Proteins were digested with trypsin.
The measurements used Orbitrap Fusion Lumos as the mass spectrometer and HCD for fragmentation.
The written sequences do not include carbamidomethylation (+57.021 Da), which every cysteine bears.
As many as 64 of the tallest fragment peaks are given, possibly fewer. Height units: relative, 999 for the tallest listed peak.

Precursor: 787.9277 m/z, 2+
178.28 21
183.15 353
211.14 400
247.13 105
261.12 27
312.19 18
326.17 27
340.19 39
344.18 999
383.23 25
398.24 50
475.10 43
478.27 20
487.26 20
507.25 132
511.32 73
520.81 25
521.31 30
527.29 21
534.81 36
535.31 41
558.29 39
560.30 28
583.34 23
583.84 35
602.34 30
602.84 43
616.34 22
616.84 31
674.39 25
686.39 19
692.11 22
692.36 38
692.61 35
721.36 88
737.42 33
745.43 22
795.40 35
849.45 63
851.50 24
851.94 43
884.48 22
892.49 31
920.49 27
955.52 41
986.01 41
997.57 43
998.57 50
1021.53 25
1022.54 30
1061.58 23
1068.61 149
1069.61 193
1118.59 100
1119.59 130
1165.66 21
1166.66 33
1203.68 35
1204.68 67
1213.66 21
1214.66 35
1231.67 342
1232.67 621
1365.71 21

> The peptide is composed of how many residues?
The peptide is 14 residues long.

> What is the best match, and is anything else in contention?
IPTAKPELFAYPLD (98%)

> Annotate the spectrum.
mz,ion
247.13,y2 +LD
344.18,y3 +P
507.25,y4 +Y
211.14,b2 +IP
312.19,b3 +T
383.23,b4 +A
511.32,b5 +K
737.42,b7 +PE
997.57,b9 +LF
1068.61,b10 +A
534.81,b10++
1231.67,b11 +Y
616.34,b11++
326.17,y3-H2O
1213.66,b11-H2O
183.15,a2
1203.68,a11
261.12,int YP
340.19,int PEL
398.24,int PTAK
487.26,int PELF
558.29,int PELFA
721.36,int PELFAY
535.31,b10++ M+1
616.84,b11++ M+1
998.57,b9 M+1
1069.61,b10 M+1

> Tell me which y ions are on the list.
y2, y3 and y4.

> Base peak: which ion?
mz=344.18; ion=y3; description=the last 3 residues (PLD), charge 1+